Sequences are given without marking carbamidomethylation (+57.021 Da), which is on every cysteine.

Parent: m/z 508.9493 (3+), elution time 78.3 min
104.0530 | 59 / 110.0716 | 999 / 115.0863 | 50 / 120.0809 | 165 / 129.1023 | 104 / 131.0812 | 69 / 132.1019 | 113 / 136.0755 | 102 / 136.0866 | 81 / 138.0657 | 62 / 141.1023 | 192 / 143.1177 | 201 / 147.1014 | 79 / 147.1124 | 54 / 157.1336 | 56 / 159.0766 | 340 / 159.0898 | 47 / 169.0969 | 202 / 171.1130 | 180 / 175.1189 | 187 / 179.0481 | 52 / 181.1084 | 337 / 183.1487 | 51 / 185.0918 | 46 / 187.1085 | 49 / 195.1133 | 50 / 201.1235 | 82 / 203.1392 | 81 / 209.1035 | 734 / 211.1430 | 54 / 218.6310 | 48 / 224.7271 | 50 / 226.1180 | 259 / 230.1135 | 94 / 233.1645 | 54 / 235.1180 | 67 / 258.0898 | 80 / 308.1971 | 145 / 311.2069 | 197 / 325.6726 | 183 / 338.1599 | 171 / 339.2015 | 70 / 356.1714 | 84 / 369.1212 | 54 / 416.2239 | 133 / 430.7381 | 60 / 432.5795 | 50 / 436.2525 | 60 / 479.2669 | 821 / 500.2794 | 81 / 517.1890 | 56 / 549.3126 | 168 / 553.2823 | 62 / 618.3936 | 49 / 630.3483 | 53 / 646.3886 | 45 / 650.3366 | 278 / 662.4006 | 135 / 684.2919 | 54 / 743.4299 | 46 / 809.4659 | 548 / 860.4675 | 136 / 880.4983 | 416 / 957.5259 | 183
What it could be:
- TGAPAGLPPLPHSPGR: 99%
Modifications: none
Molecular formula: C68H109N21O19
Share of listed intensity explained: 42%
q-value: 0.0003
Protein: Calmodulin (CHLRE_01g003524v5, A0A2K3E512)
Protein's organism: Chlamydomonas reinhardtii
Neutral mass: 1523.826 Da
Stretches of unproven order: T1-G2, P4-L7, P9-L10, S13-G15
Interpreted peaks:
ion	m/z
imm H	110.0716
a2	131.0812
b2	159.0766
y1	175.1189
internal-GAP	226.1180
b3	230.1135
internal-LPP	308.1971
y6++	325.6726
internal-PAGL	339.2015
y4	416.2239
y8++	430.7381
y13+++	432.5795
internal-PAGLP	436.2525
y9++	479.2669
y5	553.2823
y6	650.3366
y8	860.4675
y9	957.5259

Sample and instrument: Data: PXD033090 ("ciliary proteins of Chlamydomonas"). Sample from Chlamydomonas reinhardtii. Protease used: trypsin. Setup: Q Exactive HF, HCD.